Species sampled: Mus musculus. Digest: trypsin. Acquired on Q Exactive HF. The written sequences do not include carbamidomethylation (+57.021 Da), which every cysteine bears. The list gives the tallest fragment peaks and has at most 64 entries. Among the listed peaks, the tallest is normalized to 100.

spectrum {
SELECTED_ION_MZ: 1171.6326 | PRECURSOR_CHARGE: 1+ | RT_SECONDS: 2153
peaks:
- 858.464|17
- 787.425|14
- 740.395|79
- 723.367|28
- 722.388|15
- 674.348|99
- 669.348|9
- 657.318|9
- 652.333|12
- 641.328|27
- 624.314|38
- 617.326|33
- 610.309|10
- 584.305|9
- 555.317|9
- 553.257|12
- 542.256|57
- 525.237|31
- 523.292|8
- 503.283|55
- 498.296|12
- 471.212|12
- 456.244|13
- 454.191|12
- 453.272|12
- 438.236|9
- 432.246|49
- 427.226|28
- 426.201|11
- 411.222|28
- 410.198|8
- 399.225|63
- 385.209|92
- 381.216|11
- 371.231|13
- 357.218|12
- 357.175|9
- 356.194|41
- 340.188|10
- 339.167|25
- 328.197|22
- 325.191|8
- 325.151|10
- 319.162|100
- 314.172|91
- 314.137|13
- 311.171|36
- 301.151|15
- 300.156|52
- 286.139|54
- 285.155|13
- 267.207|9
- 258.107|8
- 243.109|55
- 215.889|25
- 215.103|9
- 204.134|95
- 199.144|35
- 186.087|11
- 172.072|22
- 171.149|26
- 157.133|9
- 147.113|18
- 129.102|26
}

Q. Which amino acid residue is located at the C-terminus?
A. That is lysine (K).

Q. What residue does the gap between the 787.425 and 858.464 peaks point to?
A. They sit 71.039 apart, and that matches alanine (A) (residue mass 71.037).

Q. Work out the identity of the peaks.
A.
- y1-H2O, 129.102
- y1, 147.113
- a2, 171.149
- internal GN, 172.072
- internal NA, 186.087
- b2, 199.144
- y2, 204.134
- internal VD, 215.103
- internal GNA, 243.109
- internal LGN, 285.155
- internal VDA, 286.139
- internal DAL, 300.156
- y3-H2O, 301.151
- b3, 314.172
- y3, 319.162
- internal ALGN, 356.194
- internal DALG, 357.175
- b4, 385.209
- internal VDAL, 399.225
- y4, 432.246
- b5, 498.296
- y5, 503.283
- b6, 555.317
- y6, 617.326
- b7-NH3, 652.333
- y7-NH3, 657.318
- y7, 674.348
- b8-H2O, 722.388
- b8-NH3, 723.367
- b8, 740.395
- y8, 787.425
- y9, 858.464

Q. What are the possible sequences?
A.
1. VVDALGNAIDGK: 99%